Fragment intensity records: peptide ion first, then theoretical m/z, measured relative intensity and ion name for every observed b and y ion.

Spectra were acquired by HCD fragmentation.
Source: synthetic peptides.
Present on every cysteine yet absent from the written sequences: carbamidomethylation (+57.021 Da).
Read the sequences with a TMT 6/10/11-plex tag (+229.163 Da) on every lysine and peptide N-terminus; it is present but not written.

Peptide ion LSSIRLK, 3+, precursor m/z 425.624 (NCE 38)
(245.184,2) y2++
(323.234,3) y3++
(343.254,25) b1
(376.276,100) y1
(393.755,39) b5++
(423.292,7) y5++
(430.286,33) b2
(450.297,4) b6++
(466.808,32) y6++
(489.360,77) y2
(517.318,87) b3
(630.402,16) b4
(932.609,3) y6

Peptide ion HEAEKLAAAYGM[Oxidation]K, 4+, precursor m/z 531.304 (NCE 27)
(248.639,1) b2++
(262.159,7) y2++
(284.158,2) b3++
(290.670,14) y3++
(348.679,3) b4++
(351.875,15) b5+++
(367.229,1) b1
(372.202,22) y4++
(376.276,22) y1
(389.569,32) b6+++
(407.720,3) y5++
(413.248,47) b7+++
(436.927,59) b8+++
(443.239,1) y6++
(460.606,26) b9+++
(496.272,1) b2
(514.961,2) b10+++
(523.311,17) y2
(527.308,10) b5++
(533.968,6) b11+++
(580.333,52) y3
(583.850,7) b6++
(619.369,16) b7++
(654.887,41) b8++
(690.406,100) b9++
(743.396,15) y4
(771.938,18) b10++
(800.448,12) b11++
(814.433,4) y5
(885.470,3) y6

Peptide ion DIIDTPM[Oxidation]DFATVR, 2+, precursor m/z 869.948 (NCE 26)
(175.119,12) y1
(345.197,25) b1
(458.281,25) b2
(571.365,25) b3
(593.341,62) y5
(686.392,100) b4
(787.440,25) b5
(952.456,12) y8
(1053.503,50) y9
(1146.555,25) b8
(1168.530,12) y10

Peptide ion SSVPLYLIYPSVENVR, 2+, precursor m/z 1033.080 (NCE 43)
(175.119,23) y1
(274.187,6) y2
(317.202,37) b1
(388.230,16) y3
(404.234,100) b2
(503.303,43) b3
(517.273,3) y4
(616.341,2) y5
(703.373,2) y6
(713.440,16) b5
(800.426,12) y7
(876.503,11) b6
(963.489,8) y8
(989.587,7) b7
(1076.573,5) y9
(1102.671,2) b8
(1189.658,4) y10
(1352.721,3) y11
(1465.805,1) y12
(1562.858,11) y13

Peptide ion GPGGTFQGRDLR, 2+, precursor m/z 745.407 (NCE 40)
(175.119,32) y1
(287.192,26) b1
(288.203,100) y2
(384.244,1) b2
(403.230,10) y3
(441.266,4) b3
(498.287,6) b4
(525.278,1) y9++
(544.296,4) b9++
(559.331,1) y4
(599.335,17) b5
(601.809,16) b10++
(602.315,10) y11++
(616.353,2) y5
(658.351,5) b11++
(744.411,1) y6
(746.403,11) b6
(874.462,13) b7
(891.480,3) y7
(931.484,6) b8
(1087.585,6) b9
(1106.570,1) y10
(1202.612,22) b10
(1203.623,12) y11

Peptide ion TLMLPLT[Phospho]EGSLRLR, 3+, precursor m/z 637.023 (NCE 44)
(175.119,21) y1
(222.656,2) y3++
(279.198,1) y4++
(288.203,6) y2
(322.714,2) y5++
(331.218,21) b1
(351.224,21) y6++
(415.746,6) y7++
(444.304,75) y3
(557.388,1) y4
(575.342,100) b3
(644.420,2) y5
(688.427,53) b4
(701.442,8) y6
(830.484,2) y7
(898.563,3) b6

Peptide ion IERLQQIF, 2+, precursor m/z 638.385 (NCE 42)
(166.086,41) y1
(279.170,12) y2
(343.254,61) b1
(371.245,9) b4++
(435.274,53) b5++
(472.297,48) b2
(499.303,100) b6++
(555.845,17) b7++
(628.398,9) b3
(741.482,25) b4
(804.473,20) y6
(869.541,20) b5
(933.515,17) y7
(997.599,17) b6

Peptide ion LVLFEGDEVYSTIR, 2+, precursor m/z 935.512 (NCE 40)
(175.119,37) y1
(288.203,9) y2
(343.254,100) b1
(389.251,6) y3
(442.323,62) b2
(476.283,7) y4
(555.407,32) b3
(639.346,5) y5
(702.475,13) b4
(738.414,10) y6
(831.518,7) b5
(867.457,23) y7
(888.539,2) b6
(982.484,2) y8
(1003.566,12) b7
(1039.505,11) y9
(1132.609,11) b8
(1168.548,4) y10
(1231.677,3) b9
(1315.616,5) y11
(1428.701,4) y12
(1527.769,2) y13

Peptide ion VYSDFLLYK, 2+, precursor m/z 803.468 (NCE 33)
(329.239,92) b1
(376.276,80) y1
(492.302,38) b2
(539.339,64) y2
(579.334,16) b3
(652.423,44) y3
(694.361,100) b4
(765.507,23) y4
(841.429,36) b5
(912.576,66) y5
(954.513,48) b6
(1027.603,14) y6
(1067.597,45) b7
(1114.635,23) y7
(1230.661,21) b8
(1277.698,53) y8

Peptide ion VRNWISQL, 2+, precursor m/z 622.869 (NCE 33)
(132.102,5) y1
(260.160,10) y2
(329.239,7) b1
(347.193,14) y3
(393.235,21) b4++
(449.777,36) b5++
(493.293,32) b6++
(557.322,100) b7++
(785.462,8) b4
(898.546,20) b5
(985.578,16) b6
(1113.637,5) b7

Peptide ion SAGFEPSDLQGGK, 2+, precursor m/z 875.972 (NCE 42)
(317.202,98) b1
(376.276,36) y1
(388.239,58) b2
(433.297,34) y2
(445.261,100) b3
(490.319,82) y3
(592.329,65) b4
(618.377,29) y4
(721.372,66) b5
(731.461,37) y5
(818.425,4) b6
(846.488,7) y6
(905.457,4) b7
(933.520,6) y7
(1020.484,31) b8
(1030.573,32) y8
(1133.568,4) b9
(1159.616,4) y9
(1261.626,3) b10
(1306.684,1) y10
(1318.648,1) b11
(1363.706,3) y11
(1434.743,1) y12